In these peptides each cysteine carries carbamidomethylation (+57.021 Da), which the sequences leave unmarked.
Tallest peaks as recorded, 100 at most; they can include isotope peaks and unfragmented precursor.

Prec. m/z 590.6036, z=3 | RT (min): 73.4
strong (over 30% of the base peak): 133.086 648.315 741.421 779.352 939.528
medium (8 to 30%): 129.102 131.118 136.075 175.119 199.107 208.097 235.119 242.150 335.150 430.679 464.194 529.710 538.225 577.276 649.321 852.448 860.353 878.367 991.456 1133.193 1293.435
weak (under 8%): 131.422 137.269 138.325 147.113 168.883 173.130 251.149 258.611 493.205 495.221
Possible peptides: {"PHEEPSNSLMAIECR": "99%"}
Elemental formula: C72H116N22O26S2 | Theoretical neutral mass: 1768.7873 Da | Cleavages seen: 9 of 14 | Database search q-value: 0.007 | Protein match: Peroxisome proliferator-activated receptor gamma (PPARG, P37231) | Location: 126-140 | Taxon: Homo sapiens
Fragment ions: 175.119 y1+, 235.119 b2+, 335.150 y2+, 430.679 b8-H2O++, 464.194 y3+, 493.205 b4+, 577.276 y4+, 648.315 y5+, 649.321 y5+ M+1, 779.352 y6+, 860.353 b8-H2O+, 878.367 b8+, 991.456 b9+

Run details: Sample from Homo sapiens. The study examines how the aryl hydrocarbon receptor acts as substrate receptor of the CUL4B E3 ubiquitin ligase to target PPARgamma for degradation. Gel bands of PPARgamma from HEK293T cells were analysed by LC-MS/MS to map its ubiquitination sites. The sample: strain: HEK293T. Proteolysis was carried out with trypsin. The instrument was Q Exactive.